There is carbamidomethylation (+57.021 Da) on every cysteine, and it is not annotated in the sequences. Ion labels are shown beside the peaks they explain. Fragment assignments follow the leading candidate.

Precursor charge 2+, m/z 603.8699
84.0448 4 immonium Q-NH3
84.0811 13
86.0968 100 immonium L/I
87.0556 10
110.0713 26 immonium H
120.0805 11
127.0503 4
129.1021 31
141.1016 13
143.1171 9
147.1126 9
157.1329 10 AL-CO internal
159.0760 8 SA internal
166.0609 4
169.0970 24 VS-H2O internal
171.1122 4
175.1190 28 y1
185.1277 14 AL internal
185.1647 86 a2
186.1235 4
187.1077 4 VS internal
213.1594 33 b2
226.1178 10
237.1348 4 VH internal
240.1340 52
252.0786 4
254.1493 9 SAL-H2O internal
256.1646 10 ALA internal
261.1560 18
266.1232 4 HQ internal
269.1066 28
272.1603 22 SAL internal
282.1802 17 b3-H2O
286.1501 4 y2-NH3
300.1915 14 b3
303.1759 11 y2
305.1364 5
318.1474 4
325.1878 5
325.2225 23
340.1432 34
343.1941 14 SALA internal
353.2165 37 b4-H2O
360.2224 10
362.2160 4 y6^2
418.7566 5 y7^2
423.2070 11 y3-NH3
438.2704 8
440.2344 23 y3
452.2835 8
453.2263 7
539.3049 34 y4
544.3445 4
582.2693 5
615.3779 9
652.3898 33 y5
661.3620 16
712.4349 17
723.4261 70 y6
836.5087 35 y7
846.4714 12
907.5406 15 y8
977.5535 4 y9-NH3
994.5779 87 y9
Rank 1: LVSALALVHQR
Confidence in the match: secure, 99%
Elemental formula: C54H95N17O14
Theoretical neutral mass: 1205.7244 Da
Precursor mass error: +0.7 ppm
Intensity explained: 67%
Bonds covered: 9 of 10
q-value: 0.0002
Protein match: Glutamate synthase [NADPH] large chain (SAMN04488557_0569, A0A1I7MWJ5)
Residues: 237-247
Neutral mass: 1205.725 Da
Order taken from the database: L1-V2

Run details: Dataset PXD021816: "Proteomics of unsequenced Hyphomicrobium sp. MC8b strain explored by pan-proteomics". Origin (species): Hyphomicrobium sp. MC8b. Conditions of this sample: strain: MC8b; material: cells; medium: mineral minimal medium; time: exponential phase; genome: PRJEB40967. Proteolysis was carried out with trypsin. The instrument in this experiment was Q Exactive HF.